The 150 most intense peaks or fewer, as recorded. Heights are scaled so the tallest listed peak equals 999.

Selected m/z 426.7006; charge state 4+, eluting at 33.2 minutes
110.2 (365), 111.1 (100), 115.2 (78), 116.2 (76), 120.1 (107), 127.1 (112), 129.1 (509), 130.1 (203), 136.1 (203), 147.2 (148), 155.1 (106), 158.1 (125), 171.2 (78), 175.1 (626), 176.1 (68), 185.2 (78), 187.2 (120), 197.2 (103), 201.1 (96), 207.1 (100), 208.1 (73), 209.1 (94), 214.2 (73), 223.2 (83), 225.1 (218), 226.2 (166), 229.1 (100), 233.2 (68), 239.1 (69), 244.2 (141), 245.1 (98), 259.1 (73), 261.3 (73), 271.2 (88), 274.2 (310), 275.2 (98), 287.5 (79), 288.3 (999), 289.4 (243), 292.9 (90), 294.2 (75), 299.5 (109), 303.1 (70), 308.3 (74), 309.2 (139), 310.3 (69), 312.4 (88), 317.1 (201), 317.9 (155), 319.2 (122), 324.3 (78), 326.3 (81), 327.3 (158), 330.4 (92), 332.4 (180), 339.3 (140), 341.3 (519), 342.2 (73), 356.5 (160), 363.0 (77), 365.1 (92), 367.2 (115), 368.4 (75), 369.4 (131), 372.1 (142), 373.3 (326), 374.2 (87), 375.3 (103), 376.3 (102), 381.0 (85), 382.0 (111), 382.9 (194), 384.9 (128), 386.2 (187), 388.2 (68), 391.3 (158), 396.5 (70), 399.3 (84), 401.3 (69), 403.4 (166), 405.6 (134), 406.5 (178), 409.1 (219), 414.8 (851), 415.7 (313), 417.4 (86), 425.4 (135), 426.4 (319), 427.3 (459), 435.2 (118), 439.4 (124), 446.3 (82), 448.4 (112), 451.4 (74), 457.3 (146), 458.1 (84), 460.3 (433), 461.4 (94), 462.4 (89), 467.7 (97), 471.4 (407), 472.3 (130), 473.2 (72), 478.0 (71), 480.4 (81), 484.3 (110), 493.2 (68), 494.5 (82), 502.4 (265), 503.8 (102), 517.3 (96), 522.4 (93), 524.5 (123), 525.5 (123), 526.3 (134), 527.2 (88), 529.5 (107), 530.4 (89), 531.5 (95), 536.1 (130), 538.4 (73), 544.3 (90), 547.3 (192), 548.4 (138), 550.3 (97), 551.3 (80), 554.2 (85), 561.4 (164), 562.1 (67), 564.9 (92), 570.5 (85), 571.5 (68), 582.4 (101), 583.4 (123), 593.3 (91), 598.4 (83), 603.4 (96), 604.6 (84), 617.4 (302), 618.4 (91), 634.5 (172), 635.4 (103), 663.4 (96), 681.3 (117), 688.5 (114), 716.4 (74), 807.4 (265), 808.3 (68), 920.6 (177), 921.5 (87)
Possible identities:
1) HSFATHM[+15.9949]LESSGDLR (near certain)
Modified residues: oxidation on M7 | Intensity explained: 25% | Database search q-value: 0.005 | Precursor neutral mass: 1702.773 Da | Order not shown by the fragments: H1-S2, F3-T5, E9-S10, G12-D13
Fragment annotation: 175.1 y1 +R, 288.3 y2 +L, 460.3 y4 +GD, 547.3 y5 +S, 274.2 y5^2+, 225.1 b2 +HS, 544.3 b5 +FAT, 681.3 b6 +H, 341.3 b6^2+, 414.8 b7^2+ +M[+15.9949], 471.4 b8^2+ +L, 207.1 b2-H2O, 663.4 b6-H2O, 110.2 H immonium, 120.1 F immonium, 461.4 y4 isotope

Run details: Peptides were generated by digestion with trypsin. Fragmentation was carried out by HCD, with Orbitrap Fusion as the instrument. The fragment scans are low resolution (about ±0.5 m/z).